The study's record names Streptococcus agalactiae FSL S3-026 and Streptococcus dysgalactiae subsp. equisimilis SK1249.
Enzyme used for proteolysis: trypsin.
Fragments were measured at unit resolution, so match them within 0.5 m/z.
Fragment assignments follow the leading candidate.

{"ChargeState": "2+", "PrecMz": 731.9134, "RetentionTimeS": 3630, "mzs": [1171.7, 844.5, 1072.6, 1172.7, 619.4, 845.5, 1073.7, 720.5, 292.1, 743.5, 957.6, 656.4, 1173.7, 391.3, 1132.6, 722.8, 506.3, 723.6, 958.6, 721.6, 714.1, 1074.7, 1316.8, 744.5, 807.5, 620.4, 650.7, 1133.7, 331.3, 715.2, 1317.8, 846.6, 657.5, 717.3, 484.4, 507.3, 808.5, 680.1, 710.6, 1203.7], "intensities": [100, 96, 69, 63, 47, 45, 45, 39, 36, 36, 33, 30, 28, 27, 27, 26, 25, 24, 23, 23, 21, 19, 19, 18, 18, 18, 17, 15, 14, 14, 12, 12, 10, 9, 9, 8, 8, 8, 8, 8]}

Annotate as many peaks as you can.
y(3) = 331.3, y(6) = 656.4, y(7) = 743.5, y(8) = 844.5, y(9) = 957.6, y(10) = 1072.6, y(11) = 1171.7, y(12)²⁺ = 650.7, b(2) = 292.1, b(3) = 391.3, b(4) = 506.3, b(5) = 619.4, b(6) = 720.5, b(7) = 807.5, b(10) = 1132.6, b(11) = 1203.7, b(12) = 1316.8, p-H2O²⁺ = 722.8, b(4)+i = 507.3, b(5)+i = 620.4, y(6)+i = 657.5, b(6)+i = 721.6, y(7)+i = 744.5, b(7)+i = 808.5, y(8)+i = 845.5, y(9)+i = 958.6, y(10)+i = 1073.7, b(10)+i = 1133.7, y(11)+i = 1172.7, b(12)+i = 1317.8

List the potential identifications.
1. YKVDITSPLDALK [confident]

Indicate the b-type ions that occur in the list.
b2, b3, b4, b5, b6, b7, b10, b11 and b12.

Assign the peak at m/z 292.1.
For m/z 292.1, the assignment is b(2): the first 2 residues (YK), charge 1+.

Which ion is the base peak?
m/z 1171.7 is y(11): the last 11 residues (VDITSPLDALK), charge 1+.